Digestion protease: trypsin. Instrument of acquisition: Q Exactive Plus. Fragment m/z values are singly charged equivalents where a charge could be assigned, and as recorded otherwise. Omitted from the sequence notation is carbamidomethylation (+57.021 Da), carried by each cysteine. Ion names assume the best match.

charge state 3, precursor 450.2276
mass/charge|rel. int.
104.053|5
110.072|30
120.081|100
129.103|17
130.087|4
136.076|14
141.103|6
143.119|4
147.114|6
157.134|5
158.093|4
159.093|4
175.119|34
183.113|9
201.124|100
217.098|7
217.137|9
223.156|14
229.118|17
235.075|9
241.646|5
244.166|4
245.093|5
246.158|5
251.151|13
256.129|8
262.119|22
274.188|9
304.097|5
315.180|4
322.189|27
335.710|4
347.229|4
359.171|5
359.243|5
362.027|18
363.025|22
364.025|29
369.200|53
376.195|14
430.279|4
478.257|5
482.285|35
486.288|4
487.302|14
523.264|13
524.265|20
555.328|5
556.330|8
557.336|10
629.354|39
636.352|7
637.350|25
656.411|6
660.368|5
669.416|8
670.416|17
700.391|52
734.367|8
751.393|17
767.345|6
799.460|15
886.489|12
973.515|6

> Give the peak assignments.
y1 +R	175.119
y3 +GH	369.200
y4 +I	482.285
y4^2	241.646
y5 +F	629.354
y5^2	315.180
y6 +A	700.391
y7 +V	799.460
y8 +S	886.489
y9 +S	973.515
b2 +DL	229.118
y1-17	158.093
y9-18^2	478.257
a2	201.124
internal-M[+15.9949]S	235.075
immonium M	104.053
immonium H	110.072
immonium F	120.081

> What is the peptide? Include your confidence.
DLM[+15.9949]SSVAFIGHR
Estimated probability: 0.99
Competing matches: none in contention

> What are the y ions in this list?
y1, y3, y4, y5, y6, y7, y8 and y9.

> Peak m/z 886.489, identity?
The peak at m/z 886.489 comes from y8, that is, the last 8 residues (SVAFIGHR), charge 1+.

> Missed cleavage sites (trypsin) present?
No, none.